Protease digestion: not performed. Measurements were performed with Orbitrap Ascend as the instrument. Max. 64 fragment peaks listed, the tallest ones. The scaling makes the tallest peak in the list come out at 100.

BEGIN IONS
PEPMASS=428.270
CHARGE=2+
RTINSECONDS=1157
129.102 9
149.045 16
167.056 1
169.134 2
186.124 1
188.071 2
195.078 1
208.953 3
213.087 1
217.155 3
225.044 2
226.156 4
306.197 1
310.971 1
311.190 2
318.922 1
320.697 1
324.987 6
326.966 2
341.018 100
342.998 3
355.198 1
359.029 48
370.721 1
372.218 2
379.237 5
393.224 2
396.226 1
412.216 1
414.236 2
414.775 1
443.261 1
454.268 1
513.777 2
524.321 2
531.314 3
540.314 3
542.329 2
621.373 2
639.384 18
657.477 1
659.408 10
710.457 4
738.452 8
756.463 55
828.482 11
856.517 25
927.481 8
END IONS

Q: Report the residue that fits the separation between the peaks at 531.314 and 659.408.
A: The gap is 128.094, which matches lysine (K), residue mass 128.095.

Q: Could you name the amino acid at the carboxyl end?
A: V (valine).

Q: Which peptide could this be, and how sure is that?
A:
  VPKEGKVV, very strong, 99%

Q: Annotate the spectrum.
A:
217.16	y2 +VV
531.31	y5 +EGK
659.41	y6 +K
756.46	y7 +P
454.27	b4
639.38	b6 +GK
738.45	b7 +V
621.37	b6-H2O
311.19	b6-H2O^2+
169.13	a2
710.46	a7
355.20	internal PKE
414.24	internal EGKV
443.26	internal KEGK
540.31	internal PKEGK